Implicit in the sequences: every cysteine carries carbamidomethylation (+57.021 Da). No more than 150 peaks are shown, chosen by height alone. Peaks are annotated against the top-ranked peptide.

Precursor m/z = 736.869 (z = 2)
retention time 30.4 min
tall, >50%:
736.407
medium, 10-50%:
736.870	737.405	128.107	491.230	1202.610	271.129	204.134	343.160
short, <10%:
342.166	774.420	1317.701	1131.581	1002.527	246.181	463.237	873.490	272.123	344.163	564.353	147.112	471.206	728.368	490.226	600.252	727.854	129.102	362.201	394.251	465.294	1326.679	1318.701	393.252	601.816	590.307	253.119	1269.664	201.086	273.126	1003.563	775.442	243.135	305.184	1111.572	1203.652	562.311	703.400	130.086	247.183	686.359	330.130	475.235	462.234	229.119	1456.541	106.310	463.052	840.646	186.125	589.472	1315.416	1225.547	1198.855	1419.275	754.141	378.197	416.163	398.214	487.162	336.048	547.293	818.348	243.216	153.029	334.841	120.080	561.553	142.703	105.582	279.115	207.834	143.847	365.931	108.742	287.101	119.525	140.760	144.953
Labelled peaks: 736.87 (prec 2+), 128.11 (a1), 1202.61 (y12), 271.13 (b2), 204.13 (y2), 342.17 (b3), 774.42 (y8), 1131.58 (y11), 1002.53 (y10), 873.49 (y9), 147.11 (y1), 471.21 (b4), 728.37 (prec-NH3 2+), 600.25 (b5), 727.85 (prec-H2O 2+), 129.10 (y1-H2O), 362.20 (y4), 601.82 (y12 2+), 253.12 (b2-H2O), 201.09 (int. AE), 243.14 (a2), 305.18 (y3), 130.09 (y1-NH3), 686.36 (y7-NH3), 330.13 (int. AEE), 229.12 (int. EV), 186.13 (y2-H2O)
Candidates: {"(ac)-LDAEEVARGQGTGK": 0.99}
Calculated mass: 1471.7267 Da; Matched intensity: 40%; From protein: NADPH:adrenodoxin oxidoreductase, mitochondrial (FDXR, P22570); Organism: Homo sapiens

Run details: Source organism: Homo sapiens. Enzyme used for proteolysis: trypsin. Fragmentation was carried out by HCD.